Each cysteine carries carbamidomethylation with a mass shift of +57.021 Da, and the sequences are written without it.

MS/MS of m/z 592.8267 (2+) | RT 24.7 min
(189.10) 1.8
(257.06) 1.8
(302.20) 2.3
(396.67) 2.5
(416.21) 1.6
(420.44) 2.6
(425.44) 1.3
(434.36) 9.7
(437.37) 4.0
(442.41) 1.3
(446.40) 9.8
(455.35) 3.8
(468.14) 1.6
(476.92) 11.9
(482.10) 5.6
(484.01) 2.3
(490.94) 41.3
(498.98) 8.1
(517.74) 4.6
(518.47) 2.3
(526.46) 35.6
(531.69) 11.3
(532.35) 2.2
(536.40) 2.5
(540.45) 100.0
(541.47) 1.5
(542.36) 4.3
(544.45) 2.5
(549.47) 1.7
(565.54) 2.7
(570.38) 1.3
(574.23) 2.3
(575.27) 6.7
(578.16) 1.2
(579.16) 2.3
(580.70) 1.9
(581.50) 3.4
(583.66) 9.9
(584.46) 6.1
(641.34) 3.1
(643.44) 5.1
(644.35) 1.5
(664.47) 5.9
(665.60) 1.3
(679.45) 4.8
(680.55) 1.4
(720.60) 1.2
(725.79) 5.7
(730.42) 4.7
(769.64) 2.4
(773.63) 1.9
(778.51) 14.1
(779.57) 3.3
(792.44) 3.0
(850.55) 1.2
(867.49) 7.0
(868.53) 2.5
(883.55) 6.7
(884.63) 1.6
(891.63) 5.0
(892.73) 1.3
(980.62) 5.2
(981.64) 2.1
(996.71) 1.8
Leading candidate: GMINKVSHLVS
Confidence: 0.99
Close rivals: nothing close
Theoretical neutral mass: 1183.6383 Da | Error: +0.4 ppm | Cleavages seen: 9 of 10 | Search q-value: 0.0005 | From protein: Large ribosomal subunit protein uL30 (rpmD, P19947) | Position in protein: 45-55 | Order not fixed by the main ion series: G1-M2
Peak annotations: b3 (302.20), b8^2+ (434.36), y4-H2O (437.37), y4 (455.35), b9^2+ (490.94), y9^2+ (498.98), b5-H2O (526.46), b10^2+ (540.45), y5 (542.36), b5 (544.45), parent-H2O^2+ (583.66), y6 (641.34), b6 (643.44), b6 isotope (644.35), b7 (730.42), y7 (769.64), b8 (867.49), b8 isotope (868.53), y8 (883.55), y8 isotope (884.63), b9 (980.62), b9 isotope (981.64)

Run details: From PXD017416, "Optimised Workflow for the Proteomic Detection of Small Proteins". The sample analysed here came from Bacillus subtilis subsp. subtilis str. 168. The sample: strain: 168 trp+; material: cells (intracellular proteins); extract: Arg-C digest; method: LTQ Orbitrap Elite, CID. Spectra were acquired by CID fragmentation. Expect fragment mass errors of up to 0.5 m/z.